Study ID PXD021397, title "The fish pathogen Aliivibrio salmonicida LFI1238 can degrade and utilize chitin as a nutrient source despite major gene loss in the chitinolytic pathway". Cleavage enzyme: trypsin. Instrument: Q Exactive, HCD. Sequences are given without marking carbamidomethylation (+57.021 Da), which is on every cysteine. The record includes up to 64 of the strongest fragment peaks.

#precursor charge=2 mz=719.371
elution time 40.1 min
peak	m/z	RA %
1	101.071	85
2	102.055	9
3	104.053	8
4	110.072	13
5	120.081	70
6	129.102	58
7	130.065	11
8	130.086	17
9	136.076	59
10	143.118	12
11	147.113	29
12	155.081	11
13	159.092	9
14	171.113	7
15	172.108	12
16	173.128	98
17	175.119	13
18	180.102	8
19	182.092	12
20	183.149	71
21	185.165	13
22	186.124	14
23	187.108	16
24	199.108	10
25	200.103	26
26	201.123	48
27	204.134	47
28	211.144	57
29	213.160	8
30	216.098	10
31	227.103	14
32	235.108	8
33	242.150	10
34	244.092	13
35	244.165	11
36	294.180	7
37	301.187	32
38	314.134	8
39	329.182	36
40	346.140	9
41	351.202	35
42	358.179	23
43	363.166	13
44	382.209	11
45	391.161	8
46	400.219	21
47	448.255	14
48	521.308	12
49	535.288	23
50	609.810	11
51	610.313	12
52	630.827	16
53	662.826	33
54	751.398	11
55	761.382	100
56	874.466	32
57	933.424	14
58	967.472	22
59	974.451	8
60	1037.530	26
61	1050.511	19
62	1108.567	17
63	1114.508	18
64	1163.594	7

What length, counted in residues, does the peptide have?
It contains 13 residues.

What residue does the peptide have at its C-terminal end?
Lysine, written K.

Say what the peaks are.
147.113 -> y1 +K, 204.134 -> y2 +G, 351.202 -> y3 +F, 521.308 -> y5 +GL, 751.398 -> y7 +TE, 967.472 -> y9 +SE, 1114.508 -> y10 +M[Oxidation], 662.826 -> y12++ +PL, 211.144 -> b2 +IP, 974.451 -> b9, 129.102 -> y1-H2O, 130.086 -> y1-NH3, 186.124 -> y2-H2O, 187.108 -> y2-NH3, 1050.511 -> y10-CH4SO, 1163.594 -> y11-CH4SO, 630.827 -> y12-CH4SO++, 183.149 -> a2, 358.179 -> internal-PLM[Oxidation], 102.055 -> imm. E, 104.053 -> imm. M, 120.081 -> imm. F

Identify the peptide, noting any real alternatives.
IPLM[Oxidation]SETEGLFGK
ID confidence: 99%